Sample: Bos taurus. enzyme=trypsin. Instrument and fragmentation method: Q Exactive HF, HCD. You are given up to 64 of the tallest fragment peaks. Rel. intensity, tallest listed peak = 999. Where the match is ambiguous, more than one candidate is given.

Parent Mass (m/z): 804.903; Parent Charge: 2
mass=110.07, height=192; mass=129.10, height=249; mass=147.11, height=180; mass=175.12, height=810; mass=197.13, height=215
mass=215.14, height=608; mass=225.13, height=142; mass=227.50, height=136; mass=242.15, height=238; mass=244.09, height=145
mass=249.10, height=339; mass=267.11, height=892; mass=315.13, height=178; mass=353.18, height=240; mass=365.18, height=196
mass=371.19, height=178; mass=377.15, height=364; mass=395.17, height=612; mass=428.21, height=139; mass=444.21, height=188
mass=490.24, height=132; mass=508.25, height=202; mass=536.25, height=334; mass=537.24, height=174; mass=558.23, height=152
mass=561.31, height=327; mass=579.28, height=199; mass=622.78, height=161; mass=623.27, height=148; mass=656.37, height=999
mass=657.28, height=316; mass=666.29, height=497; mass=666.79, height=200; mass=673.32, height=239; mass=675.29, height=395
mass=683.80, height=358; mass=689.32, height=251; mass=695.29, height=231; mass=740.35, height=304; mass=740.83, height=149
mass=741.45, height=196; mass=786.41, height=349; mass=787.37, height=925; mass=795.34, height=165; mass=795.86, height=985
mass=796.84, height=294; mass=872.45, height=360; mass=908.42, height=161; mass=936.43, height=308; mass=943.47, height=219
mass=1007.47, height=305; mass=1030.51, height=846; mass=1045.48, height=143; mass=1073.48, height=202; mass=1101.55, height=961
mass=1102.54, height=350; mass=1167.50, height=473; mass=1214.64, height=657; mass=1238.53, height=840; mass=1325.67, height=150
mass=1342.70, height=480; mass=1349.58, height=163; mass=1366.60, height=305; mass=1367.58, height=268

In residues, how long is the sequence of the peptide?
A total of 15 residues.

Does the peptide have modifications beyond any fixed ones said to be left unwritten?
No.

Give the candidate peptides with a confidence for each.
* EHQLASASEPPLSSR (near certain)

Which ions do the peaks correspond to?
175.12 is y1, 656.37 is y6, 872.45 is y8, 943.47 is y9, 1030.51 is y10, 1101.55 is y11, 1214.64 is y12, 1342.70 is y13, 267.11 is b2, 395.17 is b3, 508.25 is b4, 579.28 is b5, 428.21 is y8-NH3^2, 1325.67 is y13-NH3, 249.10 is b2-H2O, 377.15 is b3-H2O, 490.24 is b4-H2O, 110.07 is immonium H

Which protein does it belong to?
Family with sequence similarity 89 member B (ZNRD2, A0A3Q1MUH5), residues 130 to 144 (not unique: other genes encoding it, 1).

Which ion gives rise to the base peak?
Ion y6 is the peak at m/z 656.37: the last 6 residues (PPLSSR), charge 1+.

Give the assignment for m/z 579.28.
The ion b5 gives the peak at m/z 579.28; it corresponds to the first 5 residues (EHQLA), charge 1+.